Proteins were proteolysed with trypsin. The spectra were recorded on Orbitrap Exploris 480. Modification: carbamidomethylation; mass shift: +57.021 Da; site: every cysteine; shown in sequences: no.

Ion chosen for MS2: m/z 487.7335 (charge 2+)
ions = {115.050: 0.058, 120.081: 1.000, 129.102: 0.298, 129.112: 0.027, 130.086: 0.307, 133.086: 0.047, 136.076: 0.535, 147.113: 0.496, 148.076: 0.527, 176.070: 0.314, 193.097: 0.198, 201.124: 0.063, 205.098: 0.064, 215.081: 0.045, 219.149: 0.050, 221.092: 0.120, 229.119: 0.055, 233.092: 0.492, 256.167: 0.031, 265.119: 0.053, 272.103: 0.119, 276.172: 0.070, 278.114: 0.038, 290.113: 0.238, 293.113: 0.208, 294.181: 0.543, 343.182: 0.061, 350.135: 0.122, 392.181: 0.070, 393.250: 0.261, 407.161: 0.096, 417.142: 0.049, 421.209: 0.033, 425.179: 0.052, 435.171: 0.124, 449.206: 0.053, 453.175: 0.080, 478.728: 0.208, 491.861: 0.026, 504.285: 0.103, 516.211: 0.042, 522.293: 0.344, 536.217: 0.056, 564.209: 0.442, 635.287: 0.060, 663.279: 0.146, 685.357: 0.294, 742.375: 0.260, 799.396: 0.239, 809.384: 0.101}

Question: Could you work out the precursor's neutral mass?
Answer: Subtract 1.00728 from the m/z and multiply the result by 2: 973.452 Da.

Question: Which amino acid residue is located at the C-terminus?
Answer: Lysine (K)

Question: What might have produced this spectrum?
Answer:
1) [+27.9949]-FGGYEVFK - high, 90%

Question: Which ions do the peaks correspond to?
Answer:
m/z 120.081: F immonium
m/z 294.181: y2+
m/z 136.076: Y immonium
m/z 148.076: a1+
m/z 147.113: y1+
m/z 233.092: b2+
m/z 564.209: b5-H2O+
m/z 522.293: y4+
m/z 176.070: b1+
m/z 130.086: y1-NH3+
m/z 129.102: y1-H2O+
m/z 685.357: y5+
m/z 393.250: y3+
m/z 742.375: y6+
m/z 799.396: y7+
m/z 290.113: b3+
m/z 478.728: precursor-H2O++
m/z 293.113: int. YE
m/z 193.097: int. GY-CO
m/z 663.279: b6-H2O+
m/z 435.171: b4-H2O+
m/z 350.135: int. GYE
m/z 221.092: int. GY
m/z 272.103: b3-H2O+
m/z 504.285: y4-H2O+
m/z 453.175: b4+
m/z 392.181: int. YEV
m/z 276.172: y2-H2O+
m/z 205.098: a2+
m/z 201.124: int. EV-CO
m/z 343.182: y5++
m/z 115.050: int. GG
m/z 229.119: int. EV
m/z 449.206: int. GYEV
m/z 265.119: int. YE-CO
m/z 425.179: a4+
m/z 215.081: b2-H2O+
m/z 278.114: int. GGY

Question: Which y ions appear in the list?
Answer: y1, y2, y3, y4, y5, y6 and y7.

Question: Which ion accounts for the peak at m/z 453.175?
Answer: Assignment for m/z 453.175: b4+, i.e. the first 4 residues (FGGY), charge 1+.

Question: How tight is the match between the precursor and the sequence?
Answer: Theoretical m/z 487.7345; mass error -2.1 ppm.